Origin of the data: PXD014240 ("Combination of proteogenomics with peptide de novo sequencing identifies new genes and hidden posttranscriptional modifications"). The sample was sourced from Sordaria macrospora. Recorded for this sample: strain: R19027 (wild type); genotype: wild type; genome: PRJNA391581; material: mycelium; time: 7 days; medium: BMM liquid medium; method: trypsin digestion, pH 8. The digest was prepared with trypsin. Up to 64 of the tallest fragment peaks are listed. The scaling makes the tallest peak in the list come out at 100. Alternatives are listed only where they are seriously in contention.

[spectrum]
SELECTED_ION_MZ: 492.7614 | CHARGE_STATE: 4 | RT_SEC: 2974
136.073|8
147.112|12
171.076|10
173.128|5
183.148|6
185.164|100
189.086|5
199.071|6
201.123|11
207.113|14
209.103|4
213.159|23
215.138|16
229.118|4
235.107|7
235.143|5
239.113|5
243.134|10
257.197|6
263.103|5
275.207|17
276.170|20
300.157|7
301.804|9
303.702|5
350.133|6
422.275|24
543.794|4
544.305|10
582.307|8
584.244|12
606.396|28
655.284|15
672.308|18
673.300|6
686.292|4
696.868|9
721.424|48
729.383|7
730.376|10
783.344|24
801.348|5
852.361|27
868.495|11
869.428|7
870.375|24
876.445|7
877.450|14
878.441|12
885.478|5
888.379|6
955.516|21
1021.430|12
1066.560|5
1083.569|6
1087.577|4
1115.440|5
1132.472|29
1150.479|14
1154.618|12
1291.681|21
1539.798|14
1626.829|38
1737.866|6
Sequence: VIESFTHAQSFDIAFKK
How sure: firm
Chemical formula: C92H138N22O26
Bond coverage: 13 of 16
Source protein: Amine oxidase domain-containing protein (SMACR_03182, A0A8S9A187)
Protein positions: 213-229
Taxon: Sordaria macrospora
Precursor neutral mass: 1967.016 Da
Order taken from the database: V1-I2, A8-Q9, I13-A14
Ion assignments: 147.112 (y1) | 185.164 (a2) | 201.123 (internal DI-CO) | 207.113 (internal SF-CO) | 209.103 (internal HA) | 213.159 (b2) | 215.138 (internal IE-CO) | 229.118 (internal DI) | 235.107 (internal SF) | 239.113 (internal TH) | 243.134 (internal IE) | 257.197 (y2-H2O) | 263.103 (internal FD) | 275.207 (y2) | 276.170 (internal FK) | 300.157 (internal DIA) | 303.702 (y5++) | 350.133 (internal SFD) | 422.275 (y3) | 606.396 (y5) | 673.300 (b12-NH3++) | 696.868 (y12++) | 721.424 (y6) | 868.495 (y7) | 869.428 (y15-H2O++) | 878.441 (y15++) | 955.516 (y8) | 1066.560 (y9-NH3) | 1154.618 (y10) | 1291.681 (y11) | 1539.798 (y13) | 1626.829 (y14) | 1737.866 (y15-H2O)